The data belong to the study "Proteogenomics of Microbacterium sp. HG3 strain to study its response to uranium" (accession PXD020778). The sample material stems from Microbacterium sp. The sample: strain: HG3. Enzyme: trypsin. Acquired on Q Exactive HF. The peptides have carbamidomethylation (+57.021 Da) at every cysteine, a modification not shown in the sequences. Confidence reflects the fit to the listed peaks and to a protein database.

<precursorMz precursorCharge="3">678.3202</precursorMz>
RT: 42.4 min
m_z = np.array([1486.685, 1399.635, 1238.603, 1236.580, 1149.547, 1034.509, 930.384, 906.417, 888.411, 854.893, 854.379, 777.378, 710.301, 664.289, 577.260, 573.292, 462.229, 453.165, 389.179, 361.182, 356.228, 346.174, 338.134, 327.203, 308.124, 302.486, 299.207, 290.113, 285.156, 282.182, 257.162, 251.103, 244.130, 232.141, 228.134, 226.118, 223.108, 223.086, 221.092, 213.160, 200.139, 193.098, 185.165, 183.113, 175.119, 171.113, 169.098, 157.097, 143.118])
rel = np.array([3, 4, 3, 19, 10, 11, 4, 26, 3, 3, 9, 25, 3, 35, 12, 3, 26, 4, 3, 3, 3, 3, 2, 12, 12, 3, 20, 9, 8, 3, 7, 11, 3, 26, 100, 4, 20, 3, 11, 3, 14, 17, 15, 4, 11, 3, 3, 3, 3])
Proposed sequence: GGLVGYSYSDKELSDTEGR
Match probability: 99%
Modified residues: none
Chemical formula: C86H133N23O34
Monoisotopic mass: 2031.9385 Da
Error: +0.1 ppm
Matched intensity: 88%
Bonds covered: 15 of 18
Measured neutral mass: 2031.939 Da
Peaks accounted for: b(3)+ = 228.134, y(6)+ = 664.289, y(4)+ = 462.229, y(8)+ = 906.417, y(2)+ = 232.141, y(7)+ = 777.378, y(4)-NH3++ = 223.108, a(4)+ = 299.207, y(11)+ = 1236.580, int(GY-CO) = 193.098, int(LV-CO) = 185.165, a(3)+ = 200.139, b(4)+ = 327.203, int(GYS) = 308.124, y(5)+ = 577.260, y(1)+ = 175.119, y(9)+ = 1034.509, int(YS) = 251.103, int(GY) = 221.092, y(10)+ = 1149.547, int(GYS-H2O) = 290.113, int(SYSD) = 453.165, y(12)+ = 1399.635, int(LV) = 213.160, y(8)-H2O+ = 888.411, int(VG) = 157.097, y(3)+ = 361.182, int(DK) = 244.130, y(13)+ = 1486.685, int(GL-CO) = 143.118, int(GL) = 171.113, int(SYS) = 338.134